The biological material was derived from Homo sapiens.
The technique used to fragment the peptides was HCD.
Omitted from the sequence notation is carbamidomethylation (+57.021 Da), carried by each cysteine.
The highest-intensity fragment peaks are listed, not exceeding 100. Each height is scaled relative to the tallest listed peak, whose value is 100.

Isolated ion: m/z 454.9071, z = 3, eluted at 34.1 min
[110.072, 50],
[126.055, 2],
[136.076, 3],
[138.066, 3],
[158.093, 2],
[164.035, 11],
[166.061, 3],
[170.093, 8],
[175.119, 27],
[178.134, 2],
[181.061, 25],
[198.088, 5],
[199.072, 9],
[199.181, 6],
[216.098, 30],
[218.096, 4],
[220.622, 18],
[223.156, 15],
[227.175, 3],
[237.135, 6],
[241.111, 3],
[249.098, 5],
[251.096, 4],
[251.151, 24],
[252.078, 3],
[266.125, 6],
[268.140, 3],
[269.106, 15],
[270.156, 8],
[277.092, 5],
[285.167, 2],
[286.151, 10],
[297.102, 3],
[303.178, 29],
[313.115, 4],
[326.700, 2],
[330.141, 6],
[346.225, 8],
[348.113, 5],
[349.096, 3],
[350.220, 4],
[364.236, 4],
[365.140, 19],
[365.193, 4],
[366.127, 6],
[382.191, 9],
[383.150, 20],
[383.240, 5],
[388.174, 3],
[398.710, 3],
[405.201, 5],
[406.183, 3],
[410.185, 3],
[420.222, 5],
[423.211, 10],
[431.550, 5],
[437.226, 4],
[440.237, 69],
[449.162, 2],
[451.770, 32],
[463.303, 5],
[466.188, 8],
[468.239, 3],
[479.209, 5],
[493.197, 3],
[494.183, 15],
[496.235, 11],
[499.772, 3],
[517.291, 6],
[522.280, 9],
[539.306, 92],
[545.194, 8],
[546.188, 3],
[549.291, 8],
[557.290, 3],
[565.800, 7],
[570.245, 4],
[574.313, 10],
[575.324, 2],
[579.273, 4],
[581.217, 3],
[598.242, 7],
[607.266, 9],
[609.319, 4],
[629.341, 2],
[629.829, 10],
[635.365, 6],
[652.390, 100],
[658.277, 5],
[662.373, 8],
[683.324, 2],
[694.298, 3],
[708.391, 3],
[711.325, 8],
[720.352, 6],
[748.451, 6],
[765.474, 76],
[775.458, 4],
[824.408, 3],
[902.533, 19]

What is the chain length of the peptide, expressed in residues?
11 residues.

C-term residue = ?
Arginine, i.e. R.

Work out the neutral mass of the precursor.
That works out to 1361.699 Da: (m/z − 1.00728) × 3.

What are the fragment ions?
imm(H) at 110.072 | y1-NH3 at 158.093 | y1 at 175.119 | b2-H2O at 198.088 | b2-NH3 at 199.072 | int(LI-CO) at 199.181 | b2 at 216.098 | y3++ at 220.622 | int(HL-CO) at 223.156 | int(LI) at 227.175 | int(VH) at 237.135 | int(MH-CO) at 241.111 | int(HL) at 251.151 | int(HQ) at 266.125 | int(MH) at 269.106 | y4++ at 270.156 | y2-H2O at 285.167 | y2-NH3 at 286.151 | y2 at 303.178 | b3-NH3 at 313.115 | y5++ at 326.700 | b3 at 330.141 | int(IVH) at 350.220 | int(HLI) at 364.236 | int(VHQ) at 365.193 | int(MHL) at 382.191 | int(NMH) at 383.150 | y6++ at 383.240 | y3-NH3 at 423.211 | y3 at 440.237 | y7++ at 451.770 | int(HLIV) at 463.303 | int(NMHL) at 496.235 | y8++ at 517.291 | y4-NH3 at 522.280 | y4 at 539.306 | y9-NH3++ at 565.800 | a5 at 570.245 | y9++ at 574.313 | b5-NH3 at 581.217 | b5 at 598.242 | y10-NH3++ at 629.829 | y5-NH3 at 635.365 | y5 at 652.390 | b6-NH3 at 694.298 | b6 at 711.325 | y6-NH3 at 748.451 | y6 at 765.474 | b7 at 824.408 | y7 at 902.533

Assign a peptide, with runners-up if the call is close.
SQNMHLIVHQR, 99%

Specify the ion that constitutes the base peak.
The peak at m/z 652.390 is the ion y5, which here means the last 5 residues (IVHQR), charge 1+.

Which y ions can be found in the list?
y1, y2, y3, y4, y5, y6, y7, y8 and y9.

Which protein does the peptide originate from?
Endothelial zinc finger protein induced by tumor necrosis factor alpha (ZNF71, Q9NQZ8), residues 252 to 262.